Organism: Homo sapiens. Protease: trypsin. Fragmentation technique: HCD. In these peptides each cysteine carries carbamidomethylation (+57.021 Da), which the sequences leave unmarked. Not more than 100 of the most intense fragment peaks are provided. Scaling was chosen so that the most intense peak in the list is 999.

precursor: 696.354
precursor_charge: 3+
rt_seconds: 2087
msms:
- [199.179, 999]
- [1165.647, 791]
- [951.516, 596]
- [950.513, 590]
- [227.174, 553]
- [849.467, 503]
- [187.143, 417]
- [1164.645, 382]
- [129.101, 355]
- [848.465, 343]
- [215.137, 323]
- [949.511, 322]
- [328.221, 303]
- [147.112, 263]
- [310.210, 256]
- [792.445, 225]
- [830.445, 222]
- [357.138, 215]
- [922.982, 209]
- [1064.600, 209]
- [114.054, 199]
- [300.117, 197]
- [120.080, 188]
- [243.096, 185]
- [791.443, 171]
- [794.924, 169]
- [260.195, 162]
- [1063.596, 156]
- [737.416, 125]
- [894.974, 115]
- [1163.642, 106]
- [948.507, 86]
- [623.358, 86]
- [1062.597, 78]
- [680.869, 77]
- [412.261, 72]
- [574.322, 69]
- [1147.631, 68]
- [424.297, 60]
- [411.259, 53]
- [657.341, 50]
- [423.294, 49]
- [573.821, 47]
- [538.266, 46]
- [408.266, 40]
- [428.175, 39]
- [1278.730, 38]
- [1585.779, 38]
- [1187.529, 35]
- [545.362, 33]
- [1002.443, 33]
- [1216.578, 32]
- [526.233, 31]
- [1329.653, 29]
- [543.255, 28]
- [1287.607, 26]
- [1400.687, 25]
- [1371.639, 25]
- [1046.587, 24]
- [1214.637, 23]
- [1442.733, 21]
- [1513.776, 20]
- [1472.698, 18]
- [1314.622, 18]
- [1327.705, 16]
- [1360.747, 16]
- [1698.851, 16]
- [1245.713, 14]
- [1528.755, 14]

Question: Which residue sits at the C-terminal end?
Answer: K, that is, lysine.

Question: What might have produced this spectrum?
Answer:
  [Acetyl]-AEGGAADLDTQRSDIATLLK - secure, 99%

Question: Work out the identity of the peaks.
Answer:
114.05,b1
129.10,y1-H2O
147.11,y1
187.14,y3++
243.10,b2
260.20,y2
300.12,b3
310.21,internal-TLL-H2O
328.22,internal-TLL
357.14,b4
428.18,b5
545.36,y5
623.36,y11++
680.87,y12++
737.42,y13++
794.92,y14++
830.45,y15++
922.98,y18++
1245.71,y11

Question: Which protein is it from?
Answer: Ubiquitin carboxyl-terminal hydrolase 15 (USP15, Q9Y4E8), residues 2 to 21.